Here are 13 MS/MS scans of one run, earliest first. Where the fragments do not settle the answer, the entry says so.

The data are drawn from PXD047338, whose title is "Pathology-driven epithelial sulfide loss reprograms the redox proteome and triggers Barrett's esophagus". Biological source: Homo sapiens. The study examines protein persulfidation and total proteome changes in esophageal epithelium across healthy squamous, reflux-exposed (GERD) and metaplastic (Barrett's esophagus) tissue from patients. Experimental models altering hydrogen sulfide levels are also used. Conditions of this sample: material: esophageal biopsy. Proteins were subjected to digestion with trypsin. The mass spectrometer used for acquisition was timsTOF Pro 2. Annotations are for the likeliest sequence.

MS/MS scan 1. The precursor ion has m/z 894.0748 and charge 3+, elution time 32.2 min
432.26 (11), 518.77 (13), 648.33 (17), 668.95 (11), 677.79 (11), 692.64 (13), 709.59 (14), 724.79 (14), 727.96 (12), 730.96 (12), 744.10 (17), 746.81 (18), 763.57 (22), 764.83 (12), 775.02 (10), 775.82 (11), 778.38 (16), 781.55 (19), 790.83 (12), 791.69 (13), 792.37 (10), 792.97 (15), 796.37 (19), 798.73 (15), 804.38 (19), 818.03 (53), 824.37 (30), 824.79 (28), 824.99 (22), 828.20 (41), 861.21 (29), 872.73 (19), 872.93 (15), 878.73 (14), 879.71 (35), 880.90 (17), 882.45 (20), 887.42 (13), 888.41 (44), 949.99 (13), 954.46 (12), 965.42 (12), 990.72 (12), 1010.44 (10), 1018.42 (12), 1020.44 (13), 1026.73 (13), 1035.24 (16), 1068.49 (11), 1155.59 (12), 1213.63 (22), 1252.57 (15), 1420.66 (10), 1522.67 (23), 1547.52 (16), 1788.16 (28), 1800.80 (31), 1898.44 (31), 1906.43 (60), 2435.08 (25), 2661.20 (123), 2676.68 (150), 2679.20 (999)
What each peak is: y3 +EKR (432.26), y5 +SE (648.33), y14 2+ (764.83), y19 2+ (1020.44), y23 3+ (818.03), b7 (778.38), y23-NH3 (2435.08), b14-H2O (1420.66)
Leading candidate: LDQGNLHTSVSSAQGQDAAQSEEKR and an aluminium ion in place of three protons (+23.958 Da), position not fixed by the fragments
Assignment confidence: 40%
Other candidates: something unlisted, 60%
Measured neutral mass: 2679.203 Da

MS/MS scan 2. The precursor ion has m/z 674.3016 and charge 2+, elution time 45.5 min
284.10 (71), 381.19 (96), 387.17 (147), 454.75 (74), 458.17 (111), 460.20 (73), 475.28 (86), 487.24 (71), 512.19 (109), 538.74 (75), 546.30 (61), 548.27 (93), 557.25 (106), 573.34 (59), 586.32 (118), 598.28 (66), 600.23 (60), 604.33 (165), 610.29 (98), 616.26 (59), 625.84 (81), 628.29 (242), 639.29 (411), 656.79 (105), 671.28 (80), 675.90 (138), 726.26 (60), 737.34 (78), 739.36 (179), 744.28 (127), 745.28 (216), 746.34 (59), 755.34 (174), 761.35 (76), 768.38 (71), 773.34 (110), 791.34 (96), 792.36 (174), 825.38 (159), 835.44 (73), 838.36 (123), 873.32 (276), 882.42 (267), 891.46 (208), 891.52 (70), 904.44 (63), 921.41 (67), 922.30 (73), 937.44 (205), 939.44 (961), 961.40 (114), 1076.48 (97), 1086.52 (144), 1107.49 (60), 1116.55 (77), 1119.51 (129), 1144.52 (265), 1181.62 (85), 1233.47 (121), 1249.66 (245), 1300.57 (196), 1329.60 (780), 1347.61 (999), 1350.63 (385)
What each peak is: y4 (475.28), y5 +E(al) (628.29), y6 +Y (791.34), y9 +DAV (1076.48), y9 2+ (538.74), b6 (557.25), b8 +YE(al) (873.32), y5-H2O (610.29), y6-H2O (773.34), y6-H2O 2+ (387.17)
Leading candidate: AAEDAVYELQSK + an aluminium ion in place of three protons (+23.958 Da) (site open)
Assignment confidence: 40%
Other candidates: something unlisted, 60%
Measured neutral mass: 1346.589 Da

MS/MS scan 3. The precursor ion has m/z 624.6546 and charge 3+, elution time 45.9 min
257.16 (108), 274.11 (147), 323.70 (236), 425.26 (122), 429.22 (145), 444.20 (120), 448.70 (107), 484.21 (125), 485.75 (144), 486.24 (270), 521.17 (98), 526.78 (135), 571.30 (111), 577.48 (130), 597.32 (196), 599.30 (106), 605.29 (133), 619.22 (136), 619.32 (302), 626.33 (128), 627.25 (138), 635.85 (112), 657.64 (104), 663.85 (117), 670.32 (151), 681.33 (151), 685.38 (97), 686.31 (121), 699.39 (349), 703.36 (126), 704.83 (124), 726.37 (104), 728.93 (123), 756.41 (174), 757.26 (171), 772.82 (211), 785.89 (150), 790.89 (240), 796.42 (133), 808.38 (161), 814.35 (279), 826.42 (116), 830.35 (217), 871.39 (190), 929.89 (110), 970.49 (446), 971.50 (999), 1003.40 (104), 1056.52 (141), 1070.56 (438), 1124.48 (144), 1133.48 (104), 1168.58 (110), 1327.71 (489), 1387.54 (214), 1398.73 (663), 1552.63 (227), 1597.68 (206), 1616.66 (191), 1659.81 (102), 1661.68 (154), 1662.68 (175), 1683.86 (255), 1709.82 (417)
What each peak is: y8 (971.50), y8 2+ (486.24), y9 +V (1070.56), y12 +GTV (1327.71), y13 +A (1398.73), y14 2+ +I (756.41), y16 +GD (1683.86), y5-H2O (626.33), y9-H2O 2+ (526.78)
Leading candidate: STGDIAGTVVPETN(deam)KEPR
Assignment confidence: 35%
Other candidates: STGDIAGTVVPETNKEPR at M+1, 5%; something unlisted, 60%
Measured neutral mass: 1870.942 Da

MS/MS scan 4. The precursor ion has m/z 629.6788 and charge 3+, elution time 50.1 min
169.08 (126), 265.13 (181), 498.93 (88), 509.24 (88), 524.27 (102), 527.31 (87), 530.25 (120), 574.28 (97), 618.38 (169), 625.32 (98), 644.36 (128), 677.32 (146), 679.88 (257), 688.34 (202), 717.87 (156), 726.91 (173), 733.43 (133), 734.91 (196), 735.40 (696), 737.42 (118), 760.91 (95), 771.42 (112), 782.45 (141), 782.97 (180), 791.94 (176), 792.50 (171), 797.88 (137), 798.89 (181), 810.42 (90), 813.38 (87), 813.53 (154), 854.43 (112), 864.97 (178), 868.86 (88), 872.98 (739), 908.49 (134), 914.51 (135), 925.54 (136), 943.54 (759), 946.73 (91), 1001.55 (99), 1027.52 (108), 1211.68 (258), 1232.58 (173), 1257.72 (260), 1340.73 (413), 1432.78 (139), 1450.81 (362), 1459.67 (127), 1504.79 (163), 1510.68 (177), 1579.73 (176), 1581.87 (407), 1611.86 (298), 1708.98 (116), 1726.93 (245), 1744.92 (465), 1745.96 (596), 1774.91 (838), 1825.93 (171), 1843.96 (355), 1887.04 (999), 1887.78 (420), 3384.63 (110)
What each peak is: y5 (618.38), y8 +PLD (943.54), y11 +T(-h2o)GK (1211.68), y12 +E (1340.73), y13 2+ +Q (734.91), y14 +L (1581.87), y15 +Y (1744.92), y15 2+ (872.98), y16 2+ +A (908.49), y8-H2O (925.54), y9-H2O 2+ (527.31), y13-H2O (1450.81), y14-H2O 2+ (782.45), y15-H2O (1726.93), b5-NH3 (530.25)
Leading candidate: AAYLQET(-h2o)GKPLDETLKK
Assignment confidence: 65%
Other candidates: AAYLQETGKPLD(-h2o)ETLKK, 15%; AAYLQE(-h2o)TGKPLDETLKK, 5%; something unlisted, 15%
Protein match: Annexin A1 (ANXA1, P04083); Measured neutral mass: 1886.015 Da

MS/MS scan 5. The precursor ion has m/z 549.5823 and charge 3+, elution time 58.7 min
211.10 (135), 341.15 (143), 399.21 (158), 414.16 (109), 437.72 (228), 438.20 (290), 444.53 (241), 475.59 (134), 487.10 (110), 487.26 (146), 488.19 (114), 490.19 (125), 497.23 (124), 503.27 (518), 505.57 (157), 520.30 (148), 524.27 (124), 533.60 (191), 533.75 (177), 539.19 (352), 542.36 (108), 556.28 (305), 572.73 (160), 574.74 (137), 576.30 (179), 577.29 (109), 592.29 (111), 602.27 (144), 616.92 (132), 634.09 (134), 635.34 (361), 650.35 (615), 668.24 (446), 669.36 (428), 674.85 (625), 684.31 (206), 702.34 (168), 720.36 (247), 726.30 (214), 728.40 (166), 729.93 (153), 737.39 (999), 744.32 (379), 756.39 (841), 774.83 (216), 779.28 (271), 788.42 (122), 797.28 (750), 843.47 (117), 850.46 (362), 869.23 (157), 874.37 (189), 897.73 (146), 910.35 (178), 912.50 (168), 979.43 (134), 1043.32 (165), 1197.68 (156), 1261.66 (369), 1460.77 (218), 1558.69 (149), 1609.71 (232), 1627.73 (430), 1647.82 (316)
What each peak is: y4 (503.27), y5 +F (650.35), y6 +S (737.39), y7 +L (850.46), b4 (539.19), b5 +E (668.24), b6 +E (797.28), b7 +L (910.35), b9 2+ +SF (572.73), y6-NH3 (720.36), b6-H2O (779.28), b8-H2O 2+ (490.19), b11-H2O 2+ (684.31)
Leading candidate: EKQEEELSFLQDK with an aluminium ion in place of three protons (+23.958 Da) (unlocalised)
Assignment confidence: 90%
Protein match: Periplakin (PPL, O60437); Measured neutral mass: 1645.725 Da

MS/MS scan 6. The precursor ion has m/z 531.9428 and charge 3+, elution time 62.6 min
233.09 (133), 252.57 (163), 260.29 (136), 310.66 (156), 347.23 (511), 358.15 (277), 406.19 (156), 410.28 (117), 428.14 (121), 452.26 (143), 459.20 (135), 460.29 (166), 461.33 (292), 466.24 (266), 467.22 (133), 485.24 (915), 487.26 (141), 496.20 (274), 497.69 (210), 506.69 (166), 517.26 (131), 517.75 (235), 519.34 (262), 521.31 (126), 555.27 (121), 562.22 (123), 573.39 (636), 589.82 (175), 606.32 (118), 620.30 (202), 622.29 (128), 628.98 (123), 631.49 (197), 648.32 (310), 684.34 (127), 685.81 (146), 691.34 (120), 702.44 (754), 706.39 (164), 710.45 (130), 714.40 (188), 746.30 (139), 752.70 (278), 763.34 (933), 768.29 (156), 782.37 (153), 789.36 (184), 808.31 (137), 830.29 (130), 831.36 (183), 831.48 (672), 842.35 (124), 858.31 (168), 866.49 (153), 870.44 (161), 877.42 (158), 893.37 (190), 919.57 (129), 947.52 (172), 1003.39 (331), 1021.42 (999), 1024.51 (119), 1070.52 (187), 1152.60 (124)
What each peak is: y3 +SLK (347.23), y5 +II (573.39), y6 +E (702.44), y7 +E (831.48), b4 (485.24), b5 +Y (648.32), b6 +D (763.34), b8 +EE (1021.42), b6-NH3 (746.30)
Leading candidate: VRNN(deam)YDEEIISLK
Assignment confidence: 65%
Other candidates: VRN(deam)NYDEEIISLK, 30%
Protein match: Desmoplakin (DSP, P15924); Measured neutral mass: 1592.807 Da

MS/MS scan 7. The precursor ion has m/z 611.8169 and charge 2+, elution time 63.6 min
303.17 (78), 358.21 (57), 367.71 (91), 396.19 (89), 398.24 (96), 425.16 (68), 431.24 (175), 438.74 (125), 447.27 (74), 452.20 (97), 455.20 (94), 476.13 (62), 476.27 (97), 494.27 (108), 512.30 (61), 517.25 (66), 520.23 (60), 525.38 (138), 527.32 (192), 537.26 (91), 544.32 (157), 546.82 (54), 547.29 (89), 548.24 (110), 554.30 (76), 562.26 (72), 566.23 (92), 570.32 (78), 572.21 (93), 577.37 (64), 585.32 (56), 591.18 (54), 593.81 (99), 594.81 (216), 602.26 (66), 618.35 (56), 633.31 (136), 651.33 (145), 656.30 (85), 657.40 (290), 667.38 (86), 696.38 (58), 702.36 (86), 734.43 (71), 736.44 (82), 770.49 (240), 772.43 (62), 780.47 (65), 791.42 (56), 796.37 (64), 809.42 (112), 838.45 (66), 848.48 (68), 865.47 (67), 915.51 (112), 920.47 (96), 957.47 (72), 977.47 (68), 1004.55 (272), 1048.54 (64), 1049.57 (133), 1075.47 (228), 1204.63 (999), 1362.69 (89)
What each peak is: none
Leading candidate: unidentified
Measured neutral mass: 1221.619 Da

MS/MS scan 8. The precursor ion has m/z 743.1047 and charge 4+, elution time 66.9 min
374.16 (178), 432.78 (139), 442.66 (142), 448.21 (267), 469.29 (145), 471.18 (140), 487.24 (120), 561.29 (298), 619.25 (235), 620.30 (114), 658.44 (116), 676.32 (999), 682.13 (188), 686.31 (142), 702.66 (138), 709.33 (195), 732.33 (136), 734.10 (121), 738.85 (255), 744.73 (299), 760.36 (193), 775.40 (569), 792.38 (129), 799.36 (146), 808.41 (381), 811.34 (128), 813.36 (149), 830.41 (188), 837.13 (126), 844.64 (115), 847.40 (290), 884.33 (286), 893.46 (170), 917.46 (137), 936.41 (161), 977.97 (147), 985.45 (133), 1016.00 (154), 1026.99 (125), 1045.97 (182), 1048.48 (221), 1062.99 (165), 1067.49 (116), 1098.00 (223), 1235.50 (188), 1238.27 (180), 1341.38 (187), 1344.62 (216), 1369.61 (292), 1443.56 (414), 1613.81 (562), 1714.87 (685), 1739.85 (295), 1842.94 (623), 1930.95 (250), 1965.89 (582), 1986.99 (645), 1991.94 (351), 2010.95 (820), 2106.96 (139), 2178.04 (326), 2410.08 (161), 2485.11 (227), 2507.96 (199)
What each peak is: y4 (448.21), y5 +I (561.29), y6 +D (676.32), y7 +V (775.40), y9 +AA (917.46), y16 (1613.81), y17 +T (1714.87), y18 2+ +A (893.46), y19 +G (1842.94), y21 +GS (1986.99), y25 3+ (799.36), b4 (374.16), b9 (884.33), b24 2+ (1098.00), b23-NH3 (2106.96), parent-NH3 4+ (738.85)
Leading candidate: SSAQLSDGNVGSGATGSRPEGLAAVDIGSER with an aluminium ion in place of three protons (+23.958 Da) (unlocalised)
Assignment confidence: 40%
Other candidates: something unlisted, 60%
Measured neutral mass: 2968.390 Da

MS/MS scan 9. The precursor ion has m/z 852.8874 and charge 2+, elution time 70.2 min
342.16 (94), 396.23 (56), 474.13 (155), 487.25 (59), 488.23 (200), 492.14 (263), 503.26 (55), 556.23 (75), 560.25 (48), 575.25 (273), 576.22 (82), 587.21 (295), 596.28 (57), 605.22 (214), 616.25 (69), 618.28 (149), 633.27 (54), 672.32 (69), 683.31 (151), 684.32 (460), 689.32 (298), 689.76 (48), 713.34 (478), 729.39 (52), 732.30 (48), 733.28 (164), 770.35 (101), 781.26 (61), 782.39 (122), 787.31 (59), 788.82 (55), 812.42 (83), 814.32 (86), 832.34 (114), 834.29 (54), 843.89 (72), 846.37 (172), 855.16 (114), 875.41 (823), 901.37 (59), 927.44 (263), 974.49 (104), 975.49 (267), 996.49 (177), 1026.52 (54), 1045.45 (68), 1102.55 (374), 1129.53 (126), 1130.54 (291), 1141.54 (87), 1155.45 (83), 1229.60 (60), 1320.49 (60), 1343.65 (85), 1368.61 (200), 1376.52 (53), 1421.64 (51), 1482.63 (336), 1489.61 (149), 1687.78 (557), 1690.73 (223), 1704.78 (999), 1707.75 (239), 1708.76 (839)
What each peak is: none
Leading candidate: unidentified
Measured neutral mass: 1703.760 Da

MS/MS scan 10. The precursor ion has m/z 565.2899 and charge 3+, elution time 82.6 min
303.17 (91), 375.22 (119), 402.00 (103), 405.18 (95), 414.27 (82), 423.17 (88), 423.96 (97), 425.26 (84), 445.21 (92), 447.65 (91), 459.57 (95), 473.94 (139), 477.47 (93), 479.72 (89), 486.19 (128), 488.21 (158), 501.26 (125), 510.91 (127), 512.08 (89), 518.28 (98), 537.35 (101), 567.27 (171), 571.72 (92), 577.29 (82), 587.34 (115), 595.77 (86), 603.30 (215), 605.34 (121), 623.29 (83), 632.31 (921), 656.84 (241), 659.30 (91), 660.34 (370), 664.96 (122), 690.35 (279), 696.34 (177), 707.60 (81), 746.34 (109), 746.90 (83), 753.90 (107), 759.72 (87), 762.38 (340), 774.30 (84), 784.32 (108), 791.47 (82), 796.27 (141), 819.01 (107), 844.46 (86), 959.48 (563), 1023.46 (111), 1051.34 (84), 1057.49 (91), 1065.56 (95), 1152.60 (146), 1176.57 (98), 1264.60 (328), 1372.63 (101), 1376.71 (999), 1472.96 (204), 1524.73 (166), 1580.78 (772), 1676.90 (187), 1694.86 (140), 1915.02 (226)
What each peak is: y5 (660.34), y7 +AI (844.46), y8 +D (959.48), y10 2+ +NW(kyn) (632.31), y11 +I (1376.71), y11 3+ (459.57), y12 2+ +F (762.38), y13 +G (1580.78), b12 2+ (696.34), y10-H2O 2+ (623.29)
Leading candidate: LGFINW(kyn)DAINKDQR
Assignment confidence: 90%
Measured neutral mass: 1692.848 Da; Residues the ladder does not order: N5-W6, A8-I9, N10-D12, Q13-R14

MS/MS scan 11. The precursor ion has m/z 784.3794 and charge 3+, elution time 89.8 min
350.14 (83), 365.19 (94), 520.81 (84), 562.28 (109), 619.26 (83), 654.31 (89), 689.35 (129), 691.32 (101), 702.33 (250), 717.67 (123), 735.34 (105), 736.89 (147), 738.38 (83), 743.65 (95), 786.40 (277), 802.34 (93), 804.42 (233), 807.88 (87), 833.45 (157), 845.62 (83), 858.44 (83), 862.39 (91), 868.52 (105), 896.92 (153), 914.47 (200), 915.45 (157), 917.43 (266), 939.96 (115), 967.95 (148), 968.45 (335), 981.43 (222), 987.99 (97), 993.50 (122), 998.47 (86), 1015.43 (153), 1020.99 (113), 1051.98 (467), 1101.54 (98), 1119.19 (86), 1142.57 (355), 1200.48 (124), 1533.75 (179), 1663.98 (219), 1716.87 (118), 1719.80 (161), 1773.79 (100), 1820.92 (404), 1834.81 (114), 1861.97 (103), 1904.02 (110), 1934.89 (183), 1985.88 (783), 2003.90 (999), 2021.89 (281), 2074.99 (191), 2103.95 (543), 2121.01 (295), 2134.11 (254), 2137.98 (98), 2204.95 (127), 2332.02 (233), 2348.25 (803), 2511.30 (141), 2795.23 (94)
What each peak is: b5 (562.28), b6 +E (691.32), b7 +L (804.42), b16 2+ (917.43), b17 +T (1934.89), b17 2+ (967.95), b18 +S (2021.89), b19 +V (2121.01), b7-H2O (786.40), b14-NH3 2+ (807.88), b18-H2O (2003.90), b19-NH3 (2103.95), b19-H2O 2+ (1051.98), b20-H2O 2+ (1101.54), b17 2+ 13C (968.45)
Leading candidate: VLYDAELSQM(ox)QTHVSDTSVVL
Assignment confidence: 25%
Other candidates: something unlisted, 75%
Measured neutral mass: 2350.116 Da

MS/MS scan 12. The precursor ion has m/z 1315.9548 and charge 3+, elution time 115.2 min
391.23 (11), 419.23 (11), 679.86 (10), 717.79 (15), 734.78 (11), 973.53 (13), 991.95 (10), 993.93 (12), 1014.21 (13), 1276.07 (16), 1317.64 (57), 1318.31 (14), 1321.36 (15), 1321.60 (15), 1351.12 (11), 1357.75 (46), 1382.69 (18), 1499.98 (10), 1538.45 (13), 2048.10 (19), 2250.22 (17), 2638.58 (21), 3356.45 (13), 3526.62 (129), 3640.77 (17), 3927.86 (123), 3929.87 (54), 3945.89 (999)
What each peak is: y32 (3640.77), b4 (419.23), b9 (973.53), b24 2+ (1317.64), parent (3945.89)
Leading candidate: AAYIP(ox)GWVVNGEIEANPPRPEIDEDTQTTLEDFSR
Assignment confidence: 20%
Other candidates: AAYIPGW(ox)VVNGEIEANPPRPEIDEDTQTTLEDFSR, 10%; something unlisted, 70%
Measured neutral mass: 3944.843 Da

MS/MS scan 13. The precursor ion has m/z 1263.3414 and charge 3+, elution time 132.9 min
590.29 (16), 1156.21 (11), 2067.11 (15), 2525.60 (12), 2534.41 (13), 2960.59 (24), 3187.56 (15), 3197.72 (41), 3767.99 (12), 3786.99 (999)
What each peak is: y31 (3197.72), b6 (590.29), parent (3786.99)
Leading candidate: NSFGLAPAAPLQVHAPLSPNQTVEISLPLSTVGSVM(ox)K at M+1
Assignment confidence: 60%
Other candidates: something unlisted, 40%
Measured neutral mass: 3787.002 Da (M+1 peak)